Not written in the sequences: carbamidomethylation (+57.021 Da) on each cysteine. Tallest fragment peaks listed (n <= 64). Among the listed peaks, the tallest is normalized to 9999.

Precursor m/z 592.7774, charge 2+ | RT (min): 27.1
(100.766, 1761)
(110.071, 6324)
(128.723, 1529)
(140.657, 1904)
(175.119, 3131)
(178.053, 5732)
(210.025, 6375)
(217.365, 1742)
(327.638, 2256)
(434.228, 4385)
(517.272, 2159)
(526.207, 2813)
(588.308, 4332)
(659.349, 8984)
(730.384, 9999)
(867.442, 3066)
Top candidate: GMEHAAAAAAER (confidence 99%)
Modified residues: none
Elemental formula: C47H77N17O17S
Theoretical neutral mass: 1183.5404 Da
Mass error: -0.1 ppm
Matched intensity: 68%
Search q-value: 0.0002
Measured neutral mass: 1183.540 Da
Assigned peaks: 175.119 [y(1)]; 517.272 [y(5)]; 588.308 [y(6)]; 659.349 [y(7)]; 730.384 [y(8)]; 867.442 [y(9)]; 434.228 [y(9)²⁺]; 526.207 [b(5)]; 110.071 [immonium H]

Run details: Proteins were digested with trypsin. Instrument: Q Exactive (fragmentation by HCD).